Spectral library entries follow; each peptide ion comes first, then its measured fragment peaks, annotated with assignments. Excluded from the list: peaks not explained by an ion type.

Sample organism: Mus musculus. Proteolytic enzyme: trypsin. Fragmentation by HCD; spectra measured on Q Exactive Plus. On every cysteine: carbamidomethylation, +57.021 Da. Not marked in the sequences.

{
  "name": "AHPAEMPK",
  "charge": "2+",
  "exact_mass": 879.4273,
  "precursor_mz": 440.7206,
  "peak_mz": [70.066, 84.045, 84.081, 102.056, 104.054, 110.072, 129.103, 130.087, 147.113, 181.109, 209.104, 226.155, 244.166, 298.141, 306.156, 375.207, 429.181, 504.248, 506.240, 575.283, 672.340],
  "intensity": [51, 17, 46, 14, 7, 49, 55, 16, 27, 41, 100, 8, 42, 32, 2, 9, 20, 3, 2, 7, 51],
  "ion": ["imm. P", "imm. E-H2O", "imm. K-NH3", "imm. E", "imm. M", "imm. H", "y_1-H2O", "y_1-NH3", "y_1", "a_2", "b_2", "y_2-H2O", "y_2", "int PAE", "b_3", "y_3", "int PAEM", "y_4", "b_5", "y_5", "y_6"]
}
Chance of being right: 0.99